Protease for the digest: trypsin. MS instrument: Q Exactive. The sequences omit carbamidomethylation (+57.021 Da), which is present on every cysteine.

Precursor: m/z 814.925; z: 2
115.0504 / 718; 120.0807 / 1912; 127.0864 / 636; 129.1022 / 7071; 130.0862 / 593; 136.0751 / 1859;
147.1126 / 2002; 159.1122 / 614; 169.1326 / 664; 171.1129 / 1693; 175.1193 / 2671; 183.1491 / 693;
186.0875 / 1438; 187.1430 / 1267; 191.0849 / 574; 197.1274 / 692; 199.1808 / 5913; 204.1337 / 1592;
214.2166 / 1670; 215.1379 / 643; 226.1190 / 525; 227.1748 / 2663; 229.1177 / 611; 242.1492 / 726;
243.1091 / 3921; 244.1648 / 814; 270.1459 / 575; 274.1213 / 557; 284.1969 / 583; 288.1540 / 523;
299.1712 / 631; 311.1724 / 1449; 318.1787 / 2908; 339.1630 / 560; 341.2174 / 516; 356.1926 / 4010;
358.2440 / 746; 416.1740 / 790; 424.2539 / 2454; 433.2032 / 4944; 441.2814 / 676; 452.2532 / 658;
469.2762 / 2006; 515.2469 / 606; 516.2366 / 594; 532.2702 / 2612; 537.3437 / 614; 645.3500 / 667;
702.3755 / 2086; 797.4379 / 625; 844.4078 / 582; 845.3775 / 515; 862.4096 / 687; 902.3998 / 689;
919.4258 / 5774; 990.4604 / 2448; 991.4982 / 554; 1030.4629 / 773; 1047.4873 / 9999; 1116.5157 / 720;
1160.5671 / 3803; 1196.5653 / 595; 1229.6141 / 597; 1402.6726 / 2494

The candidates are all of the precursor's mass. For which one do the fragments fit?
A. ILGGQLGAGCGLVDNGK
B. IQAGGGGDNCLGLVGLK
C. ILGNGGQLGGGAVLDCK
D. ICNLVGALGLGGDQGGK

A; ILGGQLGAGCGLVDNGK. In terms of matched b and y ions, the counts are 17 for A, 2 for B, 4 for C and 3 for D.

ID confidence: confident, 99%
Peak annotations:
115.05  internal-GG
129.10  y1-H2O+
130.09  y1-NH3+
147.11  y1+
171.11  internal-LG
186.09  internal-GQ
199.18  a2+
204.13  y2+
227.17  b2+
242.15  internal-QL
243.11  internal-GGQ
284.20  b3+
299.17  internal-GQL
318.18  y3+
341.22  b4+
356.19  internal-LGGQ
416.17  y4-NH3+
433.20  y4+
441.28  a5+
452.25  b5-NH3+
469.28  b5+
515.25  y5-NH3+
532.27  y5+
645.35  y6+
702.38  y7+
845.38  y8-NH3+
862.41  y8+
902.40  y9-NH3+
919.43  y9+
990.46  y10+
1030.46  y11-NH3+
1047.49  y11+
1160.57  y12+
1402.67  y15+